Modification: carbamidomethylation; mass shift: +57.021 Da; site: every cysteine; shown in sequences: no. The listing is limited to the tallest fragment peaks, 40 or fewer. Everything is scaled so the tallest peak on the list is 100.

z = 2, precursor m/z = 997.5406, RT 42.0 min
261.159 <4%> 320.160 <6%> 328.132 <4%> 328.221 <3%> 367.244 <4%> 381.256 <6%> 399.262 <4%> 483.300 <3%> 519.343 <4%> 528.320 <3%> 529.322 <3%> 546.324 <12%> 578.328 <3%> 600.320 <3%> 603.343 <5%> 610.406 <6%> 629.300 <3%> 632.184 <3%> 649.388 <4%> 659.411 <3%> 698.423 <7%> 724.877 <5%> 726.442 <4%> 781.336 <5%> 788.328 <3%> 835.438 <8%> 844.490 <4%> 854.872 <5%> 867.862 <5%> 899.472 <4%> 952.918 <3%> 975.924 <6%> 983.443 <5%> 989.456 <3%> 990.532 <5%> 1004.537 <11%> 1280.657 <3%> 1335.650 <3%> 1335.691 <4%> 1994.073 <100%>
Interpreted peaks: y5 at 610.406, y11 at 1335.650, y12++ at 724.877, b3 at 328.221, b4 at 399.262, b5 at 546.324, b6 at 659.411, b8 at 844.490, y3-H2O at 367.244, b4-H2O at 381.256, b5-H2O at 528.320, b7-H2O at 698.423, p at 1994.073, int. TAF at 320.160
Best hit: IITAFLGQFYDDKPIPR [strong, 90%]
Modifications: none
Formula: C95H144N22O25
Matched intensity: 60%
Bond coverage: 6 of 16
Precursor neutral mass: 1993.067 Da
Order taken from the database: I1-T3, G7-Q8, F9-D12, K13-R17

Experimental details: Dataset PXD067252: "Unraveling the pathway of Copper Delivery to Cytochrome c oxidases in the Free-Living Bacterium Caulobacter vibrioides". Source organism: Caulobacter vibrioides NA1000. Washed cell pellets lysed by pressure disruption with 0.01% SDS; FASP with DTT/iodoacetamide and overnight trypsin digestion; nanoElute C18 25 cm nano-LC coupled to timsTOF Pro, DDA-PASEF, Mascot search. Experimental condition: strain: NA1000; material: whole cells. The proteins were cleaved with trypsin. Instrument for these spectra: timsTOF Pro.